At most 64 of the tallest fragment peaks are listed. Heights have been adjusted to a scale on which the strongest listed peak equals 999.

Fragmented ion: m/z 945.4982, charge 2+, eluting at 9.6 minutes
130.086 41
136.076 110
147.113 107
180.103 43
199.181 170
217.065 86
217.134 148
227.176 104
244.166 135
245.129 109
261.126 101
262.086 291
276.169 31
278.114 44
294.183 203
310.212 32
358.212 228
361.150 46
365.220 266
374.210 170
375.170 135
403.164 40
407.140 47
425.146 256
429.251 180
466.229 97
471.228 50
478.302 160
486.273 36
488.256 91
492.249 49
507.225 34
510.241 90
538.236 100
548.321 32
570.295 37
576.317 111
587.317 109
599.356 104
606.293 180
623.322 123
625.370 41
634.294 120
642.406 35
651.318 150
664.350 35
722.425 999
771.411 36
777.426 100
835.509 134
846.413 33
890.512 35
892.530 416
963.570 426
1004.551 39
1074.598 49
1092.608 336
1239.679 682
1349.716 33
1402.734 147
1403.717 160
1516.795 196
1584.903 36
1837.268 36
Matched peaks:
m/z 130.086: y1-NH3
m/z 136.076: imm(Y)
m/z 147.113: y1
m/z 199.181: a2
m/z 217.134: internal PF-CO
m/z 227.176: b2
m/z 245.129: internal PF
m/z 261.126: internal LM(ox)
m/z 262.086: internal M(ox)N
m/z 276.169: y2-H2O
m/z 278.114: internal NY
m/z 294.183: y2
m/z 310.212: b3-CH4SO
m/z 358.212: internal LPF
m/z 365.220: y3
m/z 374.210: b3
m/z 375.170: internal LM(ox)N
m/z 425.146: internal M(ox)NY
m/z 429.251: internal PFLA
m/z 471.228: b4-NH3
m/z 478.302: y4
m/z 488.256: b4
m/z 538.236: internal LM(ox)NY
m/z 576.317: internal PFLAF
m/z 587.317: b5-CH4SO
m/z 623.322: a5
m/z 625.370: y5
m/z 634.294: b5-NH3
m/z 651.318: b5
m/z 722.425: y6
m/z 835.509: y7
m/z 892.530: y8
m/z 963.570: y9
m/z 1074.598: y10-H2O
m/z 1092.608: y10
m/z 1239.679: y11
m/z 1402.734: y12
m/z 1516.795: y13
Hits:
  ILM(ox)NYFEAGLPFLAFK (confidence 99%)
Chemical formula: C93H136N18O22S
Monoisotopic mass: 1888.9797 Da
Precursor mass error: +1.1 ppm
Intensity explained: 81%
Backbone bonds with an ion: 14 of 15
Protein match: Ribonucleoside-diphosphate reductase subunit alpha (nrdA, P55982)
Location: 390-405
Observed mass: 1888.982 Da
Stretches of unproven order: none

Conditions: The sample: organism: Helicobacter pylori. Proteolysis: trypsin.